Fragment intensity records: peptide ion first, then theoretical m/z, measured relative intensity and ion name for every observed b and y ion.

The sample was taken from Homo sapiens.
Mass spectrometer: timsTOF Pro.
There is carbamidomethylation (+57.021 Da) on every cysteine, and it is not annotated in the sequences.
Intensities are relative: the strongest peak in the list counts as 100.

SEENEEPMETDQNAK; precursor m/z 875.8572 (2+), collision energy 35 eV
332.193 37 y3
346.124 57 b3
460.167 64 b4
575.278 41 y5
589.210 51 b5
676.326 50 y6
718.253 100 b6
805.369 54 y7
946.346 70 b8
1033.462 77 y9
1075.388 63 b9
1162.505 8 y10
1291.547 25 y11

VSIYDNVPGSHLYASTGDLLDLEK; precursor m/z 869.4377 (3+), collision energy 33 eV
389.239 100 y3
463.255 55 b4
578.282 52 b5
719.377 92 y13 2+
723.357 77 b13 2+
758.875 90 b14 2+
791.393 61 b7
852.915 95 b16 2+
859.933 65 y16 2+
908.460 88 y17 2+
957.994 92 y18 2+
1015.015 55 y19 2+
1072.529 84 y20 2+
1161.600 73 y11

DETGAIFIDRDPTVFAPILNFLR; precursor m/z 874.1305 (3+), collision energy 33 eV
403.146 97 b4
474.183 95 b5
587.267 100 b6
716.341 87 b13 2+
872.535 38 y7
874.928 53 b16 2+
1090.641 58 y9

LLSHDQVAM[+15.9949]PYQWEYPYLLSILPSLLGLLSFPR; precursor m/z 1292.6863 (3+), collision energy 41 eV
506.272 58 y4
732.440 100 y6
789.462 71 y7
902.546 27 y8
1182.572 94 b19 2+
1199.715 47 y11
1312.799 78 y12
1339.172 54 b22 2+

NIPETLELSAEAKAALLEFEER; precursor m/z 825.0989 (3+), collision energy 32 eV
325.187 6 b3
454.230 16 b4
709.315 100 y5
826.449 84 b16 2+
910.488 60 b8
947.512 42 b18 2+
1010.534 77 y18 2+
1075.055 51 y19 2+

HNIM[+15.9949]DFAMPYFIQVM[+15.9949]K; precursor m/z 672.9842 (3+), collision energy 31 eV
317.683 99 y5 2+
365.193 66 b3
393.217 58 y3
488.704 91 b8 2+
512.229 57 b4
521.275 100 y4
521.276 43 y8 2+
618.762 62 b10 2+
627.255 45 b5
634.359 59 y5
774.324 69 b6
781.428 79 y6
845.361 65 b7
944.491 28 y7
976.402 51 b8
1041.544 55 y8
1172.584 35 y9

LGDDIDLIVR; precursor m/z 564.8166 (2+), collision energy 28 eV
274.187 23 y2
286.140 17 b3
387.271 20 y3
401.167 19 b4
500.355 21 y4
514.251 23 b5
615.382 100 y5
629.278 10 b6
728.466 24 y6
742.362 15 b7
843.493 8 y7
855.446 8 b8
958.520 33 y8
1015.542 55 y9

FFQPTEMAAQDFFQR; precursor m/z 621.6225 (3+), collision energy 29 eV
597.314 38 y4
621.782 100 y10 2+
712.341 58 y5
750.346 67 b6
911.437 64 y7

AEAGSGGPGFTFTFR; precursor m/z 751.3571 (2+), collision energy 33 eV
272.124 60 b3
329.146 90 b4
416.178 12 b5
423.235 100 y3
473.199 39 b6
530.221 55 b7
570.303 37 y4
627.273 71 b8
671.351 68 y5
818.420 35 y6
831.363 11 b10
875.441 71 y7
972.494 52 y8
1029.515 63 y9
1086.537 86 y10
1173.569 26 y11
1230.590 30 y12
1301.627 37 y13

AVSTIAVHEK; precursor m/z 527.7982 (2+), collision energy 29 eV
258.145 63 b3
359.193 37 b4
543.314 100 b6
642.382 38 b7
983.552 38 y9

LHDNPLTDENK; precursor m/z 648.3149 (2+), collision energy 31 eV
251.150 82 b2
366.177 47 b3
390.198 27 y3
480.220 12 b4
505.225 43 y4
577.273 45 b5
606.273 100 y5
690.357 62 b6
719.357 47 y6
791.405 22 b7
816.410 57 y7
930.453 30 y8
1035.474 5 b9
1045.480 17 y9

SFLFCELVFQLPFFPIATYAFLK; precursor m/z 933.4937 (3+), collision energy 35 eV
348.192 45 b3
478.302 28 y4
495.260 33 b4
512.297 49 y9 2+
585.832 95 y10 2+
641.366 52 y5
655.291 55 b5
707.892 46 y12 2+
742.413 52 y6
764.434 55 y13 2+
784.333 42 b6
813.451 42 y7
897.417 7 b7
901.998 42 y15 2+
926.535 13 y8
996.486 56 b8
1023.587 100 y9
1143.554 52 b9
1170.656 5 y10
1271.613 26 b10
1384.697 22 b11
1414.777 31 y12

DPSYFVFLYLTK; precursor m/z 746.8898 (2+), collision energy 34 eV
361.245 81 y3
524.308 100 y4
610.251 85 b5
709.319 87 b6
784.460 76 y6
883.529 88 y7
1030.597 73 y8
1193.661 66 y9
1280.693 40 y10

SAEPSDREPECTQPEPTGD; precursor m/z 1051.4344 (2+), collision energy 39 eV
389.167 66 y4
615.262 80 y6
743.321 100 y7
844.368 52 y8
872.374 87 b8
1098.470 78 b10
1359.548 44 b12